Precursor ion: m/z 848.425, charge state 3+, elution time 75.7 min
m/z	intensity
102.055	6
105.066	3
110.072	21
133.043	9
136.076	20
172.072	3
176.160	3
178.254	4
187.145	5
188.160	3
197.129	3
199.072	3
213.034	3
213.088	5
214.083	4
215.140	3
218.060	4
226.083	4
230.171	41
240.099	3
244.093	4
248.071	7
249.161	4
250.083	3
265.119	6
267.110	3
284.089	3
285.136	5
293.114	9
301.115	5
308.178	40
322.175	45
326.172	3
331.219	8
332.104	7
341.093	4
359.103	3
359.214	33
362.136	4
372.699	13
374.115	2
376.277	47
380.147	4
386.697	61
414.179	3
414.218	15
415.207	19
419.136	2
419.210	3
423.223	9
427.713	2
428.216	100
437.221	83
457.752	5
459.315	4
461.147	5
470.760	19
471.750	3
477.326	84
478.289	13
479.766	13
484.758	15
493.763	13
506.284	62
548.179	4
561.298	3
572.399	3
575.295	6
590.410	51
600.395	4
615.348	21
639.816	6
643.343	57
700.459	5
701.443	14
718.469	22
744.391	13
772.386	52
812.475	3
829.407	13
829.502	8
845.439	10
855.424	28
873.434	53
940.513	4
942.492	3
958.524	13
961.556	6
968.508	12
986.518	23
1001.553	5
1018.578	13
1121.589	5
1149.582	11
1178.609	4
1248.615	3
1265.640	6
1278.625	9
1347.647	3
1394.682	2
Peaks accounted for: 376.277 (y1 +K(+229.16)); 477.326 (y2 +T); 590.410 (y3 +L); 718.469 (y4 +Q); 961.556 (y6 +NE); 1018.578 (y7 +G); 1178.609 (y8 +C(+57.02)); 1265.640 (y9 +S); 1394.682 (y10 +E); 359.214 (b1 +(+229.16)-E); 506.284 (b2 +F); 643.343 (b3 +H); 322.175 (b3^2); 772.386 (b4 +E); 386.697 (b4^2); 873.434 (b5 +T); 437.221 (b5^2); 986.518 (b6 +I); 493.763 (b6^2); 1149.582 (b7 +Y); 575.295 (b7^2); 1278.625 (b8 +E); 639.816 (b8^2); 459.315 (y2-18); 572.399 (y3-18); 700.459 (y4-18); 701.443 (y4-17); 829.502 (y5-18); 1001.553 (y7-17); 1248.615 (y9-17); 855.424 (b5-18); 428.216 (b5-18^2); 968.508 (b6-18); 484.758 (b6-18^2); 1347.647 (b9-18); 331.219 (a1); 478.289 (a2); 615.348 (a3); 744.391 (a4); 845.439 (a5); 958.524 (a6); 1121.589 (a7); 172.072 (int. GN); 187.145 (int. TI-28); 197.129 (int. TI-18); 215.140 (int. TI); 218.060 (int. C(+57.02)G); 226.083 (int. NE-18); 244.093 (int. NE); 248.071 (int. SC(+57.02)); 265.119 (int. YE-28); 267.110 (int. HE); 285.136 (int. FH); 293.114 (int. YE); 301.115 (int. GNE); 332.104 (int. C(+57.02)GN); 362.136 (int. YES-18); 380.147 (int. YES); 414.179 (int. FHE); 419.136 (int. SC(+57.02)GN); 461.147 (int. C(+57.02)GNE); 102.055 (imm(E)); 110.072 (imm(H)); 133.043 (imm(C(cam))); 136.076 (imm(Y)); 230.171 (whole tag)
Shortlist:
1) (+229.16)-EFHETIYESC(+57.02)GNEQLTK(+229.16) | secure, 99%
Modified residues: a TMT 6/10/11-plex tag on the N-terminus, carbamidomethylation on C10 and a TMT 6/10/11-plex tag on K17; Elemental formula: C105[13C]8H173N25[15N]2O37S; Calculated monoisotopic mass: 2542.2415 Da; Cleavages seen: 15 of 16; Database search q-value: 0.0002; Source protein: Transcriptional regulator, GntR family (Dhaf_2044, B8FRU3); Protein positions: 138-154; Observed mass: 2542.253 Da

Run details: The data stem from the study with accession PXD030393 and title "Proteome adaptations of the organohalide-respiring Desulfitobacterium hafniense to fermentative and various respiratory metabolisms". The sample derives from Desulfitobacterium hafniense DCB-2. The sample: strain: DCB-2; material: cells; extract: OFF-Gel peptide fraction; fraction: 02. The protein sample was treated with trypsin for digestion. The fragmentation method was HCD, and the measurements were made on Orbitrap Fusion Lumos.